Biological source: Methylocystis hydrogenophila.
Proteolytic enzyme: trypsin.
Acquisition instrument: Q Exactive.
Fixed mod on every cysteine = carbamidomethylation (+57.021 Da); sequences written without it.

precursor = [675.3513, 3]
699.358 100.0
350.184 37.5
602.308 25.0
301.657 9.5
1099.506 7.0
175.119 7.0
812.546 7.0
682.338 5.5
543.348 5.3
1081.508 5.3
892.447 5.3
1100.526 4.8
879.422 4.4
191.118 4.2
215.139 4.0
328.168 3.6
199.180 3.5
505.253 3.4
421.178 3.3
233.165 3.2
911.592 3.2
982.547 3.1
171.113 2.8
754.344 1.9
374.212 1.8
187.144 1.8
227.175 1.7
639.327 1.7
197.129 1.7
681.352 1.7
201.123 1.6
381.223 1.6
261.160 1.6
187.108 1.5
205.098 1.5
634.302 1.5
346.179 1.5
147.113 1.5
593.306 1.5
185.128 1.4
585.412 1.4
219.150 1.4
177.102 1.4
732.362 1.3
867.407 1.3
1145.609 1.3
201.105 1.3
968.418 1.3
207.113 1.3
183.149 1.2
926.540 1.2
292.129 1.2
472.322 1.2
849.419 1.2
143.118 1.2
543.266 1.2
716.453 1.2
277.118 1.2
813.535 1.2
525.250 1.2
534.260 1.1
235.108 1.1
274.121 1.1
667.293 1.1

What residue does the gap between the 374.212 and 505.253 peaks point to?
Observed difference: 131.041. Matching residue: methionine (M). Residue mass: 131.040.

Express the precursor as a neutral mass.
It is 2023.032 Da, since (m/z − 1.00728) × 3 gives that value.

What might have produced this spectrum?
LTMLSGEFYGLIPPMAQR [99%]

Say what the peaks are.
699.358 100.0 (y6)
350.184 37.5 (y6^2)
602.308 25.0 (y5)
301.657 9.5 (y5^2)
1099.506 7.0 (b10)
175.119 7.0 (y1)
812.546 7.0 (?)
682.338 5.5 (y6-17)
543.348 5.3 (?)
1081.508 5.3 (b10-18)
892.447 5.3 (?)
1100.526 4.8 (?)
879.422 4.4 (b8)
191.118 4.2 (?)
215.139 4.0 (b2)
328.168 3.6 (b3-18)
199.180 3.5 (int LI-28)
505.253 3.4 (y4)
421.178 3.3 (?)
233.165 3.2 (?)
911.592 3.2 (?)
982.547 3.1 (y9)
171.113 2.8 (int GL)
754.344 1.9 (?)
374.212 1.8 (y3)
187.144 1.8 (a2)
227.175 1.7 (int LI)
639.327 1.7 (?)
197.129 1.7 (b2-18)
681.352 1.7 (?)
201.123 1.6 (int LS)
381.223 1.6 (?)
261.160 1.6 (?)
187.108 1.5 (?)
205.098 1.5 (?)
634.302 1.5 (?)
346.179 1.5 (b3)
147.113 1.5 (?)
593.306 1.5 (?)
185.128 1.4 (?)
585.412 1.4 (?)
219.150 1.4 (?)
177.102 1.4 (?)
732.362 1.3 (b7)
867.407 1.3 (?)
1145.609 1.3 (y10)
201.105 1.3 (?)
968.418 1.3 (?)
207.113 1.3 (?)
183.149 1.2 (?)
926.540 1.2 (?)
292.129 1.2 (?)
472.322 1.2 (?)
849.419 1.2 (?)
143.118 1.2 (int GL-28)
543.266 1.2 (?)
716.453 1.2 (?)
277.118 1.2 (int EF)
813.535 1.2 (?)
525.250 1.2 (int PPMAQ)
534.260 1.1 (?)
235.108 1.1 (?)
274.121 1.1 (?)
667.293 1.1 (?)

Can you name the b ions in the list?
b2, b3, b7, b8 and b10.

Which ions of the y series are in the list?
y1, y3, y4, y5, y6, y9 and y10.

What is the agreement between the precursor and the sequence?
The calculated value is m/z 675.3496, and the resulting error is +2.5 ppm.

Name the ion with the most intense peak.
m/z 699.358: y6, the last 6 residues (PPMAQR), charge 1+.